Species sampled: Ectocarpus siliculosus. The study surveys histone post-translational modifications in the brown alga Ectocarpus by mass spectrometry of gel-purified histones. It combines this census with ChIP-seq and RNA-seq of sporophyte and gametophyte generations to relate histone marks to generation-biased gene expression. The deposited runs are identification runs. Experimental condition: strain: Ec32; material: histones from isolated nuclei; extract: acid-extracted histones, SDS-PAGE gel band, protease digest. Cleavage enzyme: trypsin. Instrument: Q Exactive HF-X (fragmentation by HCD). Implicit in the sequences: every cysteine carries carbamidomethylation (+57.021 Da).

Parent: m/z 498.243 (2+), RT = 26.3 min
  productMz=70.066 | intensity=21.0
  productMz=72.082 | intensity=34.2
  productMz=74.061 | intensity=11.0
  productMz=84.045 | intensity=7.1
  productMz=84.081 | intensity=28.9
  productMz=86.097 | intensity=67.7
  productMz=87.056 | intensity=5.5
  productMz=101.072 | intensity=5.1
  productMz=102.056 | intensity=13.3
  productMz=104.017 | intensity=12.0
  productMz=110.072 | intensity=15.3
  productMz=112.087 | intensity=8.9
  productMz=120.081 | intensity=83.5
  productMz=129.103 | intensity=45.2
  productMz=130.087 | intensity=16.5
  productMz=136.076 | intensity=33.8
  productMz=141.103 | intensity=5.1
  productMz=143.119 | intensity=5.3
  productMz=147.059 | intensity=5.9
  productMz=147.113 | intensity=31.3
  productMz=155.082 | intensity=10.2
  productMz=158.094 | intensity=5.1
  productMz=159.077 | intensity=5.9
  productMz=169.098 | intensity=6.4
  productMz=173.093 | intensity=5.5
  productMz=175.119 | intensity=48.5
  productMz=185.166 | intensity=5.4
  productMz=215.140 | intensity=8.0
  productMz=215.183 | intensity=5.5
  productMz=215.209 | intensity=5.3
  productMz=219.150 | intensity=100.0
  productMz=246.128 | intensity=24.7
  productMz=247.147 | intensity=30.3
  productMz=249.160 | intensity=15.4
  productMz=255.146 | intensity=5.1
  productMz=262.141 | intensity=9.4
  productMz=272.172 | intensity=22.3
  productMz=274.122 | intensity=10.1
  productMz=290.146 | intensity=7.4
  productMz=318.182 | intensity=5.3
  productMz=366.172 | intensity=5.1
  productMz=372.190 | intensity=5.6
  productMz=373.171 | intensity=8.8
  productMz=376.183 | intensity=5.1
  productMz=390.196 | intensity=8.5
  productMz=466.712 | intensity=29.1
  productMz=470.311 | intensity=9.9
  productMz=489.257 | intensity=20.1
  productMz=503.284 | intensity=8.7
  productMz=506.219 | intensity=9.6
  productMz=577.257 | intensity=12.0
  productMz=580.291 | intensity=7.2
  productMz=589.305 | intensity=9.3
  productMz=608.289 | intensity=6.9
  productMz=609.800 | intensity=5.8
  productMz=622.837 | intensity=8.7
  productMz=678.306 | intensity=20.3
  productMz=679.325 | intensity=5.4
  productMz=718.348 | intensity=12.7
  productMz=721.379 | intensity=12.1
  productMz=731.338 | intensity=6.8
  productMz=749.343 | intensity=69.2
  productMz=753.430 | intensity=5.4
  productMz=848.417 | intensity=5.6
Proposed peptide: FVATASEDR, 99%
Modifications: none; Matched intensity: 46%; Cleavages seen: 7 of 8; Taxon: Ectocarpus siliculosus; Order not fixed by the main ion series: S6-E7
Labelled peaks: 72.082 imm V, 74.061 imm T, 84.045 imm E-H2O, 102.056 imm E, 112.087 imm R-NH3, 120.081 imm F, 155.082 int AT-H2O, 158.094 y1-NH3, 159.077 int AS, 173.093 int AT, 175.119 y1, 219.150 a2, 247.147 b2, 290.146 y2, 318.182 b3, 366.172 y7-H2O^2+, 506.219 y4, 577.257 y5, 678.306 y6, 731.338 y7-H2O, 749.343 y7, 848.417 y8